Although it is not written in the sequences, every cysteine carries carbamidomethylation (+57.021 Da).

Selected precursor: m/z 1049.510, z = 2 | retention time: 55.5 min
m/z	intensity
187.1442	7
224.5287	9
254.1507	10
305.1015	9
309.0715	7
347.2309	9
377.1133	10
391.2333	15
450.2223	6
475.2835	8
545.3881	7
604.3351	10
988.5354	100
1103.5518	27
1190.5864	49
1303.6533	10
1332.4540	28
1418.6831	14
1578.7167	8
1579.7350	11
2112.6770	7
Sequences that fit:
- LTGFTCDLSDPSTVEQSLK - 99%
Modifications: only the fixed ones | Chemical formula: C89H144N22O34S | Matched intensity: 72% | Source protein: Uncharacterized protein (SMACR_03553, A0A8S9A2I8) | Neutral mass: 2097.005 Da | Order not shown by the fragments: L1-T5, P11-V14, S17-K19
Ion assignments: a2 at 187.1442 | b3-H2O at 254.1507 | y3 at 347.2309 | TCD internal at 377.1133 | y4 at 475.2835 | y5 at 604.3351 | y9 at 988.5354 | y10 at 1103.5518 | y11 at 1190.5864 | y12 at 1303.6533 | y13 at 1418.6831 | y14 at 1578.7167

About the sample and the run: Taxonomy: Sordaria macrospora. The sample: genotype: wild type; medium: SWG medium. The enzyme used for digestion was trypsin. Mass spectrometer: Q Exactive HF. Fragmentation method: HCD.